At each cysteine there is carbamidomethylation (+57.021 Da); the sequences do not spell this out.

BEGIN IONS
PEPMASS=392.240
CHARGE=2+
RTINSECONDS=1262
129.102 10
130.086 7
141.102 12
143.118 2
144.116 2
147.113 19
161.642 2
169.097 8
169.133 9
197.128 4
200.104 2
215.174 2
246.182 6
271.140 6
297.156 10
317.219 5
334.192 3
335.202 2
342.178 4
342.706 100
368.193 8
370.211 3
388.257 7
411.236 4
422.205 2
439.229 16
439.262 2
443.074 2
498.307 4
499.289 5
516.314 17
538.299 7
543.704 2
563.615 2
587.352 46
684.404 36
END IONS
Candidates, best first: {"VPAQAAVK": 0.99}
Mods: none
Theoretical neutral mass: 782.4650 Da
Matched intensity: 93%
Annotated peaks: [(342.706, "y7++"), (587.352, "y6"), (684.404, "y7"), (147.113, "y1"), (516.314, "y5"), (439.229, "int. PAQAA"), (141.102, "int. PA-CO"), (129.102, "y1-H2O"), (297.156, "int. PAQ"), (169.133, "a2"), (368.193, "int. PAQA"), (169.097, "int. PA"), (388.257, "y4"), (130.086, "y1-NH3"), (538.299, "b6"), (271.140, "int. AQA"), (246.182, "y2"), (499.289, "y5-NH3"), (317.219, "y3"), (342.178, "int. AQAA"), (197.128, "b2"), (334.192, "y7-NH3++"), (370.211, "int. QAAV"), (200.104, "int. AQ")]

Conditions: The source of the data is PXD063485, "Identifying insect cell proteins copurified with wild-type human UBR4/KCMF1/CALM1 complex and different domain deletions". The analysed material came from Trichoplusia ni. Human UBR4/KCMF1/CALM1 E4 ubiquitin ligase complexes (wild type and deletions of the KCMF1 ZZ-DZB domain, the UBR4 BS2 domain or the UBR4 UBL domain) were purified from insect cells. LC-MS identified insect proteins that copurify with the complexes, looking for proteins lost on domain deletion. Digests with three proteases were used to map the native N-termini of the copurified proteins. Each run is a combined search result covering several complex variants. Experimental condition: strain: High Five cells; material: purified recombinant human UBR4/KCMF1/CALM1 complex with copurified insect proteins; extract: HisTrap affinity and size-exclusion purification. enzyme=trypsin. Data were collected with HCD fragmentation on Orbitrap Exploris 480.